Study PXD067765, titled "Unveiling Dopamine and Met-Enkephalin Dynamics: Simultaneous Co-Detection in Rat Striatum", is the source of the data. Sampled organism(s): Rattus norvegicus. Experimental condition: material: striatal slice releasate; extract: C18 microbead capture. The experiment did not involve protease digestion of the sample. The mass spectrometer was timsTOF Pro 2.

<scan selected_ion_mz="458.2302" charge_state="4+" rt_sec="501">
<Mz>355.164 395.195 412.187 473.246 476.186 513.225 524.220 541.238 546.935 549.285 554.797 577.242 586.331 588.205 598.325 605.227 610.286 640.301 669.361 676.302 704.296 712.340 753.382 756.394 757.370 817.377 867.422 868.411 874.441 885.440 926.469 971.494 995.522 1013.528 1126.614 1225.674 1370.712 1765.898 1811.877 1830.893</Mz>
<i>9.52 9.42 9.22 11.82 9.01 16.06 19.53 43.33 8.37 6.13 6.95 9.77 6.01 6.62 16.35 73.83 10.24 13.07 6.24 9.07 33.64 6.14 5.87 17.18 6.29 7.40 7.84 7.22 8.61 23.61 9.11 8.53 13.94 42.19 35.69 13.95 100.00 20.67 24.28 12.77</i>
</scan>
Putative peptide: M(ox)RDGEVIKESKQEHK
Reliability: almost certain
PTMs: oxidation on M1
Monoisotopic mass: 1828.9101 Da
Share of listed intensity explained: 60%
Bond coverage: 7 of 14
Protein match: Glial fibrillary acidic protein (Gfap, P47819)
Position in protein: 413-427
Observed mass: 1828.892 Da
Stretches of unproven order: M1-G4, K11-K15
Annotation: 355.16 [b3-CH4SO], 395.20 [y3-H2O], 412.19 [b4-CH4SO], 473.25 [b8++], 476.19 [b4], 541.24 [b5-CH4SO], 554.80 [y9-H2O++], 577.24 [a5], 588.21 [b5-NH3], 605.23 [b5], 640.30 [b6-CH4SO], 669.36 [y5], 676.30 [a6], 704.30 [b6], 753.38 [b7-CH4SO], 756.39 [y6], 817.38 [b7], 867.42 [y7-H2O], 868.41 [y7-NH3], 885.44 [y7], 995.52 [y8-H2O], 1013.53 [y8], 1126.61 [y9], 1225.67 [y10]